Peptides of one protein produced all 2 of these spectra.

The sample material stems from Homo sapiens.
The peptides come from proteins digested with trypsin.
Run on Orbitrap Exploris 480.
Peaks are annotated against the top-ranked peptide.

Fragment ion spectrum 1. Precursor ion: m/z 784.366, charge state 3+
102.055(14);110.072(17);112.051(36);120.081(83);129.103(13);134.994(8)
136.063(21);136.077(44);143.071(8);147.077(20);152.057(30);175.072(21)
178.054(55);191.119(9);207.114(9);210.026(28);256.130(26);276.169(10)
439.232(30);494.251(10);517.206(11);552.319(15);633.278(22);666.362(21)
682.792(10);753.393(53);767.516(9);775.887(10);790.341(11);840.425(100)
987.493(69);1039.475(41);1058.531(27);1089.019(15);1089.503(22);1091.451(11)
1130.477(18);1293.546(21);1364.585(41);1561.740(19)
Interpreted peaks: 276.169 [y2 +TR]; 439.232 [y3 +Y]; 552.319 [y4 +I]; 666.362 [y5 +N]; 753.393 [y6 +S]; 840.425 [y7 +S]; 987.493 [y8 +F]; 494.251 [y8++]; 1058.531 [y9 +A]; 1561.740 [y14]; 1039.475 [y18++]; 1089.019 [y19++ +V]; 175.072 [b2 +SS]; 790.341 [b7]; 1130.477 [b11]; 1293.546 [b12 +Y]; 1364.585 [b13 +A]; 682.792 [b13++]; 256.130 [b3-H2O]; 147.077 [a2]; 517.206 [internal-SEYH]; 102.055 [immonium E]; 110.072 [immonium H]; 120.081 [immonium F]; 136.077 [immonium Y]
Proposed peptides:
* SSVSEYHPADGYAFSSNIYTR: high

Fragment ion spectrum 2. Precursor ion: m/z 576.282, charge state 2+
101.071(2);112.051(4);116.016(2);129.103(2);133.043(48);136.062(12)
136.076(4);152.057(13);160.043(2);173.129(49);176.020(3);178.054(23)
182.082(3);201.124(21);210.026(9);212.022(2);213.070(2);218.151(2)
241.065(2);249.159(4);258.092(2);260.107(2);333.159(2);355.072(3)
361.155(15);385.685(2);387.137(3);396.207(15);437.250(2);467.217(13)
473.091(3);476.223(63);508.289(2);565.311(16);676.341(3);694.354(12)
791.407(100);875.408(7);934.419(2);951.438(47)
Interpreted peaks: 182.082 [y1 +Y]; 437.250 [y3 +RV]; 508.289 [y4 +A]; 565.311 [y5 +G]; 694.354 [y6 +E]; 791.407 [y7 +P]; 396.207 [y7++]; 951.438 [y8 +C[Carbamidomethyl]]; 476.223 [y8++]; 201.124 [b2 +TV]; 361.155 [b3 +C[Carbamidomethyl]]; 676.341 [y6-H2O]; 934.419 [y8-NH3]; 467.217 [y8-H2O++]; 173.129 [a2]; 333.159 [a3]; 258.092 [internal-C[Carbamidomethyl]P]; 260.107 [internal-VC[Carbamidomethyl]]; 387.137 [internal-C[Carbamidomethyl]PE]; 133.043 [immonium C(cam)]; 136.076 [immonium Y]
Proposed peptides:
* TVC[Carbamidomethyl]PEGARVY: high

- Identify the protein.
  Epidermal growth factor receptor kinase substrate 8 (EPS8, Q12929).

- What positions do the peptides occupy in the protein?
  SSVSEYHPADGYAFSSNIYTR (480-500), TVCPEGARVY (765-774).

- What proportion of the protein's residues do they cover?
  A total of 31 of 822 residues (4%).